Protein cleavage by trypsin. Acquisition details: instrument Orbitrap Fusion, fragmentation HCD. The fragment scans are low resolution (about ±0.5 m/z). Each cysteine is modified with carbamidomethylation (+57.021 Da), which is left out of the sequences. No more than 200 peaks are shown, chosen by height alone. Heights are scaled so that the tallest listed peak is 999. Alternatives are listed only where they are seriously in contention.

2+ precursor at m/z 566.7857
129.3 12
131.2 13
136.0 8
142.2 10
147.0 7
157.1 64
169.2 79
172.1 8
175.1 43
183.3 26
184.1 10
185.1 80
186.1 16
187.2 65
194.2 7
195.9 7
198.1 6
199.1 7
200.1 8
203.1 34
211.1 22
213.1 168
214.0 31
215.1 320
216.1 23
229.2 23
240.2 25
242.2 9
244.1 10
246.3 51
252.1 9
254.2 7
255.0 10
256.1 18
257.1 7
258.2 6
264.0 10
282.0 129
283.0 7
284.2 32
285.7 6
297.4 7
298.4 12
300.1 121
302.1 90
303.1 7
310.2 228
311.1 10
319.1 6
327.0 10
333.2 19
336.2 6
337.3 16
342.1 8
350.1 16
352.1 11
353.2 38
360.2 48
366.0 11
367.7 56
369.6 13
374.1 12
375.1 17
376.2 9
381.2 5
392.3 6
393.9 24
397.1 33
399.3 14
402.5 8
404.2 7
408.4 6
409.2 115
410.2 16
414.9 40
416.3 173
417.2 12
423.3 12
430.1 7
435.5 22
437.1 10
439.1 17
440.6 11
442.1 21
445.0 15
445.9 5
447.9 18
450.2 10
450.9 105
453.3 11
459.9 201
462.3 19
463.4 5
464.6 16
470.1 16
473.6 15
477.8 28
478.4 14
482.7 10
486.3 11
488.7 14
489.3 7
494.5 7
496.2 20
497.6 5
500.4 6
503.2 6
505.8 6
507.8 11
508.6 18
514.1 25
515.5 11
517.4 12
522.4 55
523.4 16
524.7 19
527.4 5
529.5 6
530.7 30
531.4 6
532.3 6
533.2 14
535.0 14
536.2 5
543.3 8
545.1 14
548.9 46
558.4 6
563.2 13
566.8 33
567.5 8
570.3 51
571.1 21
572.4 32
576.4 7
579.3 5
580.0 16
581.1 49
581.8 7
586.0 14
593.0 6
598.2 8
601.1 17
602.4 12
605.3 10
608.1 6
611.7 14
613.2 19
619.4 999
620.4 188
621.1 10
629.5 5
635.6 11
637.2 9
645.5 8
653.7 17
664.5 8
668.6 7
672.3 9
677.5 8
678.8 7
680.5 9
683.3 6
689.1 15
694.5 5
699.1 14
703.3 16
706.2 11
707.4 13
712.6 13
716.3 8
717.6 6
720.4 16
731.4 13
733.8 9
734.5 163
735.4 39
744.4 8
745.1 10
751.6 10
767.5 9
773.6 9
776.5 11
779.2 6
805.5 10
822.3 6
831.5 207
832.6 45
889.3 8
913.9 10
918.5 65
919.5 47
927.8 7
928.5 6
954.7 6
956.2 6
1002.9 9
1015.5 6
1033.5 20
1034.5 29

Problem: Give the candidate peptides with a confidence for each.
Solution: VDSPDPIYAR
Match confidence: 0.99

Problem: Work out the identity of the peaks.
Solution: y1 at 175.1, y2 at 246.3, y3 at 409.2, y4 at 522.4, y5 at 619.4, y5^2+ at 310.2, y6 at 734.5, y6^2+ at 367.7, y7 at 831.5, y7^2+ at 416.3, y8 at 918.5, y8^2+ at 459.9, y9 at 1033.5, b2 at 215.1, b3 at 302.1, y1-18 at 157.1, y2-17 at 229.2, y8-18^2+ at 450.9, b3-18 at 284.2, b5-18 at 496.2, a2 at 187.2, y3 M+1 at 410.2, y4 M+1 at 523.4, y5 M+1 at 620.4, y6 M+1 at 735.4, y7 M+1 at 832.6, y8 M+1 at 919.5